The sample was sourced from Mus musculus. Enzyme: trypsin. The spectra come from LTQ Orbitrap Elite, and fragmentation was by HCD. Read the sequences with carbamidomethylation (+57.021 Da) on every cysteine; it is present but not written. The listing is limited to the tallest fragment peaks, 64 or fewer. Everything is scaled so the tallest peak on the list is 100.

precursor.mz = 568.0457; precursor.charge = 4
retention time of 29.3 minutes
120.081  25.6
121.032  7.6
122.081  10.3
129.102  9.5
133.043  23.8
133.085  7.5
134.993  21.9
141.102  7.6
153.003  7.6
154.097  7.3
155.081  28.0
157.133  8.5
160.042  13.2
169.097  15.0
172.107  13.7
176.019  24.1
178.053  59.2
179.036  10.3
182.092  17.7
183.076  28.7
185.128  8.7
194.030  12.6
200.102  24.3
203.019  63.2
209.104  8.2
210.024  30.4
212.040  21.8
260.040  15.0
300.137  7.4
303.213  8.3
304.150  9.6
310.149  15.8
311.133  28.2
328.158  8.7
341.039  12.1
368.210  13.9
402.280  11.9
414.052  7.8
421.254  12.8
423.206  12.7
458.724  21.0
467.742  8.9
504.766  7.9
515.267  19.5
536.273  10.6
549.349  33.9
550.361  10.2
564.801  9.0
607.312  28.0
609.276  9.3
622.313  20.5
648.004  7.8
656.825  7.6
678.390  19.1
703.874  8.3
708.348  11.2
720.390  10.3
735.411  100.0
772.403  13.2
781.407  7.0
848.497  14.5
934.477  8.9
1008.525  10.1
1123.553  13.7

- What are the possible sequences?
  QAQPAMVHALVDCLGEFVRK
Estimated confidence: 99%

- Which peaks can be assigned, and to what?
  F immonium = 120.081, y1-H2O = 129.102, C(cam) immonium = 133.043, int PA-CO = 141.102, int AL-CO = 157.133, int PA = 169.097, a2 = 172.107, b2-H2O = 182.092, b2-NH3 = 183.076, int AL = 185.128, b2 = 200.102, int HA = 209.104, int PAM = 300.137, y2 = 303.213, b3-H2O = 310.149, b3-NH3 = 311.133, b3 = 328.158, y6^2+ = 368.210, y3 = 402.280, int VHAL = 421.254, b8-H2O^2+ = 423.206, b9-H2O^2+ = 458.724, y8^2+ = 504.766, y13^3+ = 515.267, y4 = 549.349, b11-H2O^2+ = 564.801, b6-H2O = 609.276, b12-H2O^2+ = 622.313, y17^3+ = 648.004, y5 = 678.390, y12^2+ = 703.874, b19^3+ = 708.348, y6 = 735.411, y13^2+ = 772.403, y7 = 848.497, y8 = 1008.525, y9 = 1123.553

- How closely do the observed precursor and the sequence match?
  The m/z should be 568.0450 in theory, so the error is +1.3 ppm.